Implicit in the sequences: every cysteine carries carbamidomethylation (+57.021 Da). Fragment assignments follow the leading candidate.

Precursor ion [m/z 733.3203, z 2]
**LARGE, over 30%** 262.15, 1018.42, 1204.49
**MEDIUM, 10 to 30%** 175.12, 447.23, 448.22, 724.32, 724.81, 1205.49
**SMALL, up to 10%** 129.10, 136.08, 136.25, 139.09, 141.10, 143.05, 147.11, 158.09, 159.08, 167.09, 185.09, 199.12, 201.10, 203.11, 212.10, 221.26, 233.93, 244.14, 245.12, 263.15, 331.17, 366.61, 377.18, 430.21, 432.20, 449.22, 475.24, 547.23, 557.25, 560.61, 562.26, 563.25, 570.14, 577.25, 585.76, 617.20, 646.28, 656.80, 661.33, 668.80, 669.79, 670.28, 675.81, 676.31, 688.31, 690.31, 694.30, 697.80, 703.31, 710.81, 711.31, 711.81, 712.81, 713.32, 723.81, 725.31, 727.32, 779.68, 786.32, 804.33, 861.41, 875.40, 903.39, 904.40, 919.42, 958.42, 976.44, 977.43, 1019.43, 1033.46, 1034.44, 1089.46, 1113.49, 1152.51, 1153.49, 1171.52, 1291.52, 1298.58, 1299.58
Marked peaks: 147.11 [y1 +K]; 262.15 [y2 +D]; 377.18 [y3 +N[Deamidated]]; 563.25 [y5 +N[Deamidated]A]; 676.31 [y6 +L]; 668.80 [y11^2]; 201.10 [b2 +EA]; 903.39 [b7]; 1018.42 [b8 +N[Deamidated]]; 1089.46 [b9 +A]; 1204.49 [b10 +N[Deamidated]]; 129.10 [y1-H2O]; 244.14 [y2-H2O]; 245.12 [y2-NH3]; 430.21 [y4-H2O]; 875.40 [a7]; 1291.52 [a11]; 724.32 [precursor-H2O^2]; 904.40 [b7+i]; 1019.43 [b8+i]; 1205.49 [b10+i]
Ranking:
  EAKFS[Phospho]FLN[Deamidated]AN[Deamidated]DK - favoured
  EAKFS[Phospho]FLNAN[Deamidated]DK as its M+1 isotope - outside chance
The extra dalton could be deamidation or an isotope peak.

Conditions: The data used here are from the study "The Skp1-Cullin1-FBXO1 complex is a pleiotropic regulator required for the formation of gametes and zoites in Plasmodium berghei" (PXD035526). Source species: Plasmodium berghei anka. The sample: strain: ANKA; extract: anti-HA co-immunoprecipitation. MS2 resolution: low (0.5 m/z tolerance).